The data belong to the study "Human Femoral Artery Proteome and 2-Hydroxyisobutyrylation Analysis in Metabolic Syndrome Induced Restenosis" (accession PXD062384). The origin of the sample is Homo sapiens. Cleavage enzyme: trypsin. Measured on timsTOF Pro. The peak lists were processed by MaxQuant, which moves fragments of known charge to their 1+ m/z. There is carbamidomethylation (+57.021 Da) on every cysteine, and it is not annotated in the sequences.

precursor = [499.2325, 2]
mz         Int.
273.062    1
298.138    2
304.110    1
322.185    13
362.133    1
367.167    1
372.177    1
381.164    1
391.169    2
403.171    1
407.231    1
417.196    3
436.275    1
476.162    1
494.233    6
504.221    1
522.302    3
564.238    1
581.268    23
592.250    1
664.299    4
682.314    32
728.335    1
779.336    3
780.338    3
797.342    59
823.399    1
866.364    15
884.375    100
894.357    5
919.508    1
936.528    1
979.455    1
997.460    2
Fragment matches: 322.185: y2 +FR, 494.233: y4 +GD, 581.268: y5 +S, 682.314: y6 +T, 797.342: y7 +D, 884.375: y8 +S, 417.196: b4, 504.221: b5 +S, 564.238: y5-NH3, 664.299: y6-H2O, 779.336: y7-H2O, 866.364: y8-H2O, 298.138: b3-H2O, 997.460: parent, 304.110: SDT internal
Plausible peptides:
#1 ISDTSGDFR [high, 99%]
Modified residues: none
Formula: C41H64N12O17
Calculated monoisotopic mass: 996.4512 Da
Precursor error: -0.8 ppm
Backbone bonds with an ion: 6 of 8
Precursor neutral mass: 996.450 Da